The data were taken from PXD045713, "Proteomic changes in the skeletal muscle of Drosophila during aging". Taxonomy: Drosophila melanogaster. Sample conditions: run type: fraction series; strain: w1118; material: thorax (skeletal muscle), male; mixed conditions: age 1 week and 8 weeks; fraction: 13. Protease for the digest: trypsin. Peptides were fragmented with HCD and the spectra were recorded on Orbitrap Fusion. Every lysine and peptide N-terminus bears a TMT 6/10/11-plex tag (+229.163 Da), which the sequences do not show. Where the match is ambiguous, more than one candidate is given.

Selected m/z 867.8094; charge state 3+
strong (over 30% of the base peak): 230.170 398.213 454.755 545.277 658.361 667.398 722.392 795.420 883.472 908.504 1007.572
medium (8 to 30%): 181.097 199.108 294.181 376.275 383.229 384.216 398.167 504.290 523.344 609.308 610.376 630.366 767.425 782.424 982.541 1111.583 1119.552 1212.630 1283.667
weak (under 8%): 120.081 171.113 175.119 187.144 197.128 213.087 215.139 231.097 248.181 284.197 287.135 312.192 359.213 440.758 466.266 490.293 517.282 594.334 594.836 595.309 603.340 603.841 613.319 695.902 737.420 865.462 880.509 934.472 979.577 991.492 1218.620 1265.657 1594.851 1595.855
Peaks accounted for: 398.213 b5++; 658.361 b4; 795.420 b5; 667.398 y4; 908.504 b6; 883.472 y6; 1007.572 b7; 230.170 cleaved tag; 545.277 b3; 454.755 b6++; 376.275 y1; 782.424 y5; 504.290 b7++; 982.541 y7; 523.344 y2; 767.425 a5; 199.108 int PT; 181.097 int PT-H2O; 1212.630 y9; 610.376 y3; 1283.667 y10; 630.366 a4; 1111.583 y8; 383.229 int PTIA; 294.181 int PTI-H2O; 1595.855 y13 13C; 594.836 b9-H2O++ 13C; 187.144 int TI-CO; 594.334 b9-H2O++; 312.192 int PTI; 880.509 a6; 171.113 int PT-CO; 215.139 int TI; 1594.851 y13; 213.087 int TE-H2O; 517.282 a3; 613.319 int PTIATE; 979.577 a7; 603.841 b9++ 13C; 231.097 int TE; 197.128 int VP; 603.340 b9++; 359.213 b1; 1265.657 y10-H2O; 120.081 imm F; 865.462 y6-H2O
Best hit: EGELHIVPTIATEVTDGSFK, probability 0.99
Formula: C111[13C]8H191N25[15N]2O37
Theoretical neutral mass: 2600.4103 Da
Mass error: -1.5 ppm
Intensity explained: 83%
Protein: Gram-negative bacteria-binding protein 2 (GNBP2, Q9VVR4)
Measured neutral mass: 2600.406 Da
Stretches of unproven order: G2-E3, P8-T9